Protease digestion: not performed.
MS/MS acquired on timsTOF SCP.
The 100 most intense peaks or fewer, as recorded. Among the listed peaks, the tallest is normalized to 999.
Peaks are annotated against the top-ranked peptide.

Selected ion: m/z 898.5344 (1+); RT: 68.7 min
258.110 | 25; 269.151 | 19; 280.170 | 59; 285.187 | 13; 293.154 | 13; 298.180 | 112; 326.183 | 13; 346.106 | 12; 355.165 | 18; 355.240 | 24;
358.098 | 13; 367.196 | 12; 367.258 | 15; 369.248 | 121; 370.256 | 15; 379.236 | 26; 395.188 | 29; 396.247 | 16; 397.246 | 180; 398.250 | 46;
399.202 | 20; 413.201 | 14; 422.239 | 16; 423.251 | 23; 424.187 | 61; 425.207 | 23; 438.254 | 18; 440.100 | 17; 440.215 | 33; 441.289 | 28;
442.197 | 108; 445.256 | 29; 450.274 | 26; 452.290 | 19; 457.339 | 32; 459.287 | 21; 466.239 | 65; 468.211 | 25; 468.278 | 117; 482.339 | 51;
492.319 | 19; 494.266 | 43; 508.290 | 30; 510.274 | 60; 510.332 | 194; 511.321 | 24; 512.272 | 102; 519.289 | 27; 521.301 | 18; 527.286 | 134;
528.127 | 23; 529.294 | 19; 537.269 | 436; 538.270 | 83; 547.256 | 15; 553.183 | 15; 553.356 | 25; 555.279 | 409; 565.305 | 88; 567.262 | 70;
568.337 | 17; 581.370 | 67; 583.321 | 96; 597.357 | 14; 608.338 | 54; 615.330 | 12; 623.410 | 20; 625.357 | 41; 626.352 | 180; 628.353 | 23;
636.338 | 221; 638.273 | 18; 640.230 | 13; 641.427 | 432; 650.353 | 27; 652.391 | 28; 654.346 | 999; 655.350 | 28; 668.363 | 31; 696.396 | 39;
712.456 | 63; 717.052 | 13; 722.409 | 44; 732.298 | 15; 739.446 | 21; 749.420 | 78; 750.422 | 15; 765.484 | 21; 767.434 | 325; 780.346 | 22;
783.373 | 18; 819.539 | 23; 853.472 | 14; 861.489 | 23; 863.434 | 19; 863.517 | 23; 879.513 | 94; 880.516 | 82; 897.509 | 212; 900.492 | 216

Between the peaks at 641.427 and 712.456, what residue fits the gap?
Gap: 71.029 | Match: alanine (A) | Residue mass: 71.037

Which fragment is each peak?
457.339: y4
641.427: y6
712.456: y7
258.110: b3
355.165: b4
442.197: b5
555.279: b6
654.346: b7
767.434: b8
623.410: y6-18
765.484: y8-18
424.187: b5-18
537.269: b6-18
636.338: b7-18
749.420: b8-18
527.286: a6
626.352: a7
739.446: a8
280.170: internal PSL-18
298.180: internal PSL
397.246: internal PSLV
510.332: internal PSLVL
398.250: internal PSLV isotope
538.270: b6-18 isotope
655.350: b7 isotope
750.422: b8-18 isotope

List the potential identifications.
DAAPSLVLI [secure]

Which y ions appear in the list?
y4, y6 and y7.

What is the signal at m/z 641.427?
At m/z 641.427: y6, corresponding to the last 6 residues (PSLVLI), charge 1+.